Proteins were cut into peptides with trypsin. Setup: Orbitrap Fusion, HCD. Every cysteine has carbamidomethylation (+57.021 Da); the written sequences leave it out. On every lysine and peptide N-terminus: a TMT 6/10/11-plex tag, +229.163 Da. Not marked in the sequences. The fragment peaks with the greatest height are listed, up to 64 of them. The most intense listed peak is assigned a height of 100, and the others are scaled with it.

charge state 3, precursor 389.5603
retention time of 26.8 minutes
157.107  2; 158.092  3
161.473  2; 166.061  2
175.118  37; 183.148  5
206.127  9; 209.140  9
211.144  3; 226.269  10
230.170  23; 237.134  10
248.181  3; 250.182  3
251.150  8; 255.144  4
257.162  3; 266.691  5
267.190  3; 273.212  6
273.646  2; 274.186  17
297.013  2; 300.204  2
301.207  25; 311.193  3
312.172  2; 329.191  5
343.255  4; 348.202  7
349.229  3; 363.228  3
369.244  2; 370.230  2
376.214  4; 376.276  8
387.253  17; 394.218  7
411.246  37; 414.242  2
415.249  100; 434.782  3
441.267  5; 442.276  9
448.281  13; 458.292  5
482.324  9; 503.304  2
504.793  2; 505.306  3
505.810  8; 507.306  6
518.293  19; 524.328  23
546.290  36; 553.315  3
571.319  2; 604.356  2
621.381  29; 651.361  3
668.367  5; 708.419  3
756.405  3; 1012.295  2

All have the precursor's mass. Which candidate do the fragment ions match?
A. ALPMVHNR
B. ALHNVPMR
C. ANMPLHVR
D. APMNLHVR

C
Matches (b and y ions) = 2 for A, 2 for B, 10 for C and 6 for D.

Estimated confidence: very strong, 99%
Identified fragments: 157.11 y1-H2O | 158.09 y1-NH3 | 175.12 y1 | 183.15 internal PL-CO | 206.13 y3^2 | 209.14 internal HV-CO | 211.14 internal PL | 230.17 tag ion | 237.13 internal HV | 251.15 internal LH | 257.16 y2-NH3 | 273.21 a1 | 274.19 y2 | 301.21 b1 | 311.19 y5^2 | 348.20 internal PLH | 387.25 a2 | 394.22 y3-NH3 | 411.25 y3 | 415.25 b2 | 507.31 y4-NH3 | 518.29 a3 | 524.33 y4 | 546.29 b3 | 604.36 y5-NH3 | 621.38 y5